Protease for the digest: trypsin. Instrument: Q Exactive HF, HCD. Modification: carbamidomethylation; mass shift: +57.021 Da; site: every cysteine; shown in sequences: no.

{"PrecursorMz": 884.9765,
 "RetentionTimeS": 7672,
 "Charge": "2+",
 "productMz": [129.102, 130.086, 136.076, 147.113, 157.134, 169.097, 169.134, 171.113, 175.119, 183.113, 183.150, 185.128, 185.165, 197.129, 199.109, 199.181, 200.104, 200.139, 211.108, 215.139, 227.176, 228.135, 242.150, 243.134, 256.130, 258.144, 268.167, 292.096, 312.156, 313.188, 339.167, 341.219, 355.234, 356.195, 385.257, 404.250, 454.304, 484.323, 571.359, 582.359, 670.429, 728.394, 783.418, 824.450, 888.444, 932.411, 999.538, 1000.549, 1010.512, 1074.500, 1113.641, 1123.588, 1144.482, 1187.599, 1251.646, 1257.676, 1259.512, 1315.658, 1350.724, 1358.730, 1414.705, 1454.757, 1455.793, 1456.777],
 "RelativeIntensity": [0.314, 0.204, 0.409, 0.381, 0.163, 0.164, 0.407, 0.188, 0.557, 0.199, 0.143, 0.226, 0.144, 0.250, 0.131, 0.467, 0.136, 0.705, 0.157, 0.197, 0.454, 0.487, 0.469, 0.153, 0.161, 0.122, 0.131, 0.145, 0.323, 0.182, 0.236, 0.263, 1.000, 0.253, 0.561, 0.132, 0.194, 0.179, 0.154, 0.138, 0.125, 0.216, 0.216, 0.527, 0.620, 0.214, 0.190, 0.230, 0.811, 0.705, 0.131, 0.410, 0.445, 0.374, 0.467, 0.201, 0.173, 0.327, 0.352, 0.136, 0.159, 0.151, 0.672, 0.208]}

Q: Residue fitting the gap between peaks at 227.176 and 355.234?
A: Taking the difference yields 128.058, in agreement with glutamine (Q), residue mass 128.059.

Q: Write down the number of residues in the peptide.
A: 15 amino acid residues.

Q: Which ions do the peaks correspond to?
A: y1 +R 175.119; y3 +PI 385.257; y4 +V 484.323; y7 +PM[+15.9949]C 888.444; y9 +GE 1074.500; y10 +L 1187.599; y11 +Q 1315.658; y12 +V 1414.705; b2 +IL 227.176; b3 +Q 355.234; b4 +V 454.304; b5 +Q 582.359; y7-64 824.450; y9-64 1010.512; y10-64 1123.588; y11-64 1251.646; y12-64 1350.724; a2 199.181; internal LQV 341.219; internal QVQ 356.195

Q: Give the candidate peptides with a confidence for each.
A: ILQVQLGEPM[+15.9949]CVPIR
Probability correct: 99%
Competing matches: none in contention

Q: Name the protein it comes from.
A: Piwi-like protein 1 (prg-1, P90786, Caenorhabditis elegans), residues 460 to 474.

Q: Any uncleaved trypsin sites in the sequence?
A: There are none.